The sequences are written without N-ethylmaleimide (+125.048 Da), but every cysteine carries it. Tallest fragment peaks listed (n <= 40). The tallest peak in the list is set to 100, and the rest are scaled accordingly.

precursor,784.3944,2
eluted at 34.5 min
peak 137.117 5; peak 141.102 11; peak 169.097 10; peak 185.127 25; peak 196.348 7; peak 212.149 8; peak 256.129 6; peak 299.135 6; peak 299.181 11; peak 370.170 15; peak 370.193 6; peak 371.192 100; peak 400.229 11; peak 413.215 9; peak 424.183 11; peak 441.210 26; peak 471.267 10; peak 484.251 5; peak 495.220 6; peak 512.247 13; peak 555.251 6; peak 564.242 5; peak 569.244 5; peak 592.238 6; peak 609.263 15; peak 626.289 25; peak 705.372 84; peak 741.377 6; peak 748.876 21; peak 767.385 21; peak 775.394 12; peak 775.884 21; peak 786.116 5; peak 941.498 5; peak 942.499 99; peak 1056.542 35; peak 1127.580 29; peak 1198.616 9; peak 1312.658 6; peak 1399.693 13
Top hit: APSNAANPSSSLATSGK(+8.01) (99%)
Mass error: +0.9 ppm | Cleavages seen: 11 of 16 | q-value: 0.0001 | Precursor neutral mass: 1566.774 Da | Stretches of unproven order: P8-L12, G16-K17
What each peak is:
y2	212.15
y3	299.18
y4	400.23
y5	471.27
y10	942.50
y11	1056.54
y12	1127.58
y13	1198.62
y14	1312.66
y15	1399.69
y16²⁺	748.88
b2	169.10
b3	256.13
b4	370.17
b5	441.21
b6	512.25
b7	626.29
y1-H2O	137.12
b5-NH3	424.18
b6-NH3	495.22
b7-NH3	609.26
a2	141.10
a5	413.22
a6	484.25
p-H2O²⁺	775.39
p-NH3²⁺	775.88
internal LA	185.13
internal PSN	299.14
internal PSNAAN	555.25

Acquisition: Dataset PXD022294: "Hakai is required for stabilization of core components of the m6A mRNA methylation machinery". Sampled organism(s): Drosophila melanogaster. Sample details: strain: S2R+; material: cells; silac mix: Hakai knockdown (heavy) vs lacZ control knockdown (light), forward. Cleaved with trypsin. Note that the data were acquired on Q Exactive Plus with HCD fragmentation.